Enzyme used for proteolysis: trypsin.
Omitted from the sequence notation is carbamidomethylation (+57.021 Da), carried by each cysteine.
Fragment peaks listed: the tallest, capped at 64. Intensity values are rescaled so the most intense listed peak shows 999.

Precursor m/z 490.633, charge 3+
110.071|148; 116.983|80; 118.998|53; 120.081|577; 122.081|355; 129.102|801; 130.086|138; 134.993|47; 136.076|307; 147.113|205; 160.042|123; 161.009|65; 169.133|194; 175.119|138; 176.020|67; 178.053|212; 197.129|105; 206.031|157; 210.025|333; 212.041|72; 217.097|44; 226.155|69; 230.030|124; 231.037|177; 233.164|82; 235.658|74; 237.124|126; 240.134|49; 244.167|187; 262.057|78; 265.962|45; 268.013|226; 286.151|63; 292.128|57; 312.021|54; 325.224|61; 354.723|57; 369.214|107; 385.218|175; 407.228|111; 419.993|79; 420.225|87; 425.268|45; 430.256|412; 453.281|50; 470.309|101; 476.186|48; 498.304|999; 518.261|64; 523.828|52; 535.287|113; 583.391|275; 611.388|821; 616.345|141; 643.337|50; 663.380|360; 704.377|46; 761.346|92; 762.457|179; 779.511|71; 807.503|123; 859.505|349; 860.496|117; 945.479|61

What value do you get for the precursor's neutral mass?
Using (m/z − 1.00728) × 3, the mass is 1468.877 Da.

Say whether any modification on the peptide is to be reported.
None to report.

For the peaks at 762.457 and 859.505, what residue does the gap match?
The observed gap, 97.048, agrees with the residue mass of proline (P), 97.053.

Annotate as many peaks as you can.
y1 (147.11); y2 (244.17); y3 (407.23); y4 (535.29); y5 (663.38); y6 (762.46); y7 (859.51); y7++ (430.26); b2 (286.15); b3 (385.22); b4 (498.30); b5 (611.39); b6++ (354.72); b7 (807.50); y1-H2O (129.10); y1-NH3 (130.09); y2-H2O (226.16); y4-NH3 (518.26); a4 (470.31); a5 (583.39); a7 (779.51); int PV-CO (169.13); int PV (197.13); int QY (292.13); int PVK (325.22); int KQY (420.23); int PVKQ (453.28); int PVKQY (616.35); imm(Y) (136.08)

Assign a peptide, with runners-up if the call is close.
ERVLIPVKQYPK
Probability: 99%
Not ruled out: none in contention

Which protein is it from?
KH domain-containing, RNA-binding, signal transduction-associated protein 1 (KHDRBS1, Q07666), residues 158 to 169; it is shared, with other genes numbering 1.

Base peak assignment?
The ion at m/z 498.304 is b4, corresponding to the first 4 residues (ERVL), charge 1+.

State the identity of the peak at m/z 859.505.
The m/z 859.505 peak is y7, meaning the last 7 residues (PVKQYPK), charge 1+.

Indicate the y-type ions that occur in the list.
y1, y2, y3, y4, y5, y6 and y7.